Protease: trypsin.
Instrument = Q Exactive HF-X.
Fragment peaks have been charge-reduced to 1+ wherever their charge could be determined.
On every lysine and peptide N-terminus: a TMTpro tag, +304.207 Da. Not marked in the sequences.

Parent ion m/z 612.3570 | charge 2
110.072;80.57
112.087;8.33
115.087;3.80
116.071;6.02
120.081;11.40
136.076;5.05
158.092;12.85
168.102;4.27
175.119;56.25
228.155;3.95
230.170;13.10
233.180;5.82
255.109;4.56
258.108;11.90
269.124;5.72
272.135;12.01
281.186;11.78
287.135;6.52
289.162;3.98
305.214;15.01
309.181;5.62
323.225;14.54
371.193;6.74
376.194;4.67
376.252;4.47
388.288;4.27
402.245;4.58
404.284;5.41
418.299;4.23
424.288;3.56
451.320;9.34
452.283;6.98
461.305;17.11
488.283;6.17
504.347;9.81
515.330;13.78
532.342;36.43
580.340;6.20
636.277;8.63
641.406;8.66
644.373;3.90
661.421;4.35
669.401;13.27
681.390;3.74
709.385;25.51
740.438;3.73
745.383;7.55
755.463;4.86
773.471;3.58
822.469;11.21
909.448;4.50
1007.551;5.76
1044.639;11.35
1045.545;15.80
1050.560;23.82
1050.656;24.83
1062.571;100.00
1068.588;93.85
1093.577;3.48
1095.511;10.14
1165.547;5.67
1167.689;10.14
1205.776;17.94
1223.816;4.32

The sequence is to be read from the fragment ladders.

Given a precursor m/z of 612.3570 and a charge of 2+, the neutral mass equals 1222.699 Da.

y-ion ladder, read starting at the C-terminus, from H2O plus a proton (19.018):
y1 175.119: +156.101 = R
y2 289.162: +114.043 = N
y3 402.245: +113.083 = L/I
y4 515.330: +113.085 = L/I
y5 644.373: +129.043 = E
Last y ion to MH+: 579.33 = a gap (could be F + Q, after taking off the terminal +304.21, in either order)

b ladder as read from the N-terminus, with a proton (1.007) as the base:
b1 452.283: +451.276 = F with the terminal +304.21
b2 580.340: +128.057 = Q
b3 709.385: +129.045 = E
b4 822.469: +113.084 = L/I
Subtract the last b ion from the whole peptide (MH+, less water): 383.23 = an open gap

The matching sequence is FQEIINR, which has a calculated mass of 1222.699 Da. The mass differences alone cannot distinguish L from I.

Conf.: 99%
Peak annotations:
imm. R-NH3	112.09
imm. F	120.08
y1-NH3	158.09
y1	175.12
y2-NH3	272.14
y2	289.16
intact tag	305.21
int QEI	371.19
y3	402.25
a1	424.29
b1	452.28
y4	515.33
b2	580.34
y5	644.37
a3	681.39
b3	709.39
b4	822.47